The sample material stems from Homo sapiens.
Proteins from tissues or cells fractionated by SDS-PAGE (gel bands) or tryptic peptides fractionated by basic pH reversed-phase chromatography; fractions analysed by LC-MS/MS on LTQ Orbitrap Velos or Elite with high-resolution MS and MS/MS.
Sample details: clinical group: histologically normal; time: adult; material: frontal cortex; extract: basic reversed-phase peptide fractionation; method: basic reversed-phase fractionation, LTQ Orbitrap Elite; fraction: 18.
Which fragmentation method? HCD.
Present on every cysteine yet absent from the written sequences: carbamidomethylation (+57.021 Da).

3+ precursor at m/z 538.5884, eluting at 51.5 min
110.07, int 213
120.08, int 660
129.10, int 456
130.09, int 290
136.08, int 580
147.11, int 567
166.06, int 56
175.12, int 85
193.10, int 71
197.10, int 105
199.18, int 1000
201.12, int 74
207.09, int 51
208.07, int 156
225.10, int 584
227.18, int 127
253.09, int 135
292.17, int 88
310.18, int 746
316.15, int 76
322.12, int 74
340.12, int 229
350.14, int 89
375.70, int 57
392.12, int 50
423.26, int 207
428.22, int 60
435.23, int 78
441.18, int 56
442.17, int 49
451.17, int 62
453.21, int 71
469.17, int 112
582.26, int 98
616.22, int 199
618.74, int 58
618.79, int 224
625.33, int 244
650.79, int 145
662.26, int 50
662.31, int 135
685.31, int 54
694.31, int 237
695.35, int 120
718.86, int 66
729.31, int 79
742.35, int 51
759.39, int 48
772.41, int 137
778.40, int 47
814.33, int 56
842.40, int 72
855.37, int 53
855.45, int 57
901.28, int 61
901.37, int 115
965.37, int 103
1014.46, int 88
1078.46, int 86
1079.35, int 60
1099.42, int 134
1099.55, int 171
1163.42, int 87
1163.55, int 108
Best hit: LISHDEM(ox)FSDIYK (prob. 0.90)
Mods: oxidation on M7
Molecular formula: C72H108N16O24S
Calculated mass: 1612.7443 Da
Assigned peaks:
110.07, int 213 <immonium H>
120.08, int 660 <immonium F>
129.10, int 456 <y1-H2O>
130.09, int 290 <y1-NH3>
136.08, int 580 <immonium Y>
147.11, int 567 <y1>
166.06, int 56 <?>
175.12, int 85 <?>
193.10, int 71 <?>
197.10, int 105 <int. SH-CO>
199.18, int 1000 <a2>
201.12, int 74 <int. IS>
207.09, int 51 <int. SH-H2O>
208.07, int 156 <?>
225.10, int 584 <int. SH>
227.18, int 127 <b2>
253.09, int 135 <int. HD>
292.17, int 88 <y2-H2O>
310.18, int 746 <y2>
316.15, int 76 <int. SDI>
322.12, int 74 <int. SHD-H2O>
340.12, int 229 <int. SHD>
350.14, int 89 <int. FSD>
375.70, int 57 <?>
392.12, int 50 <int. DEM(ox)>
423.26, int 207 <y3>
428.22, int 60 <?>
435.23, int 78 <?>
441.18, int 56 <?>
442.17, int 49 <?>
451.17, int 62 <?>
453.21, int 71 <?>
469.17, int 112 <?>
582.26, int 98 <?>
616.22, int 199 <?>
618.74, int 58 <?>
618.79, int 224 <?>
625.33, int 244 <?>
650.79, int 145 <?>
662.26, int 50 <?>
662.31, int 135 <?>
685.31, int 54 <?>
694.31, int 237 <?>
695.35, int 120 <?>
718.86, int 66 <?>
729.31, int 79 <?>
742.35, int 51 <?>
759.39, int 48 <?>
772.41, int 137 <?>
778.40, int 47 <?>
814.33, int 56 <?>
842.40, int 72 <?>
855.37, int 53 <?>
855.45, int 57 <?>
901.28, int 61 <?>
901.37, int 115 <?>
965.37, int 103 <?>
1014.46, int 88 <?>
1078.46, int 86 <?>
1079.35, int 60 <?>
1099.42, int 134 <?>
1099.55, int 171 <?>
1163.42, int 87 <?>
1163.55, int 108 <?>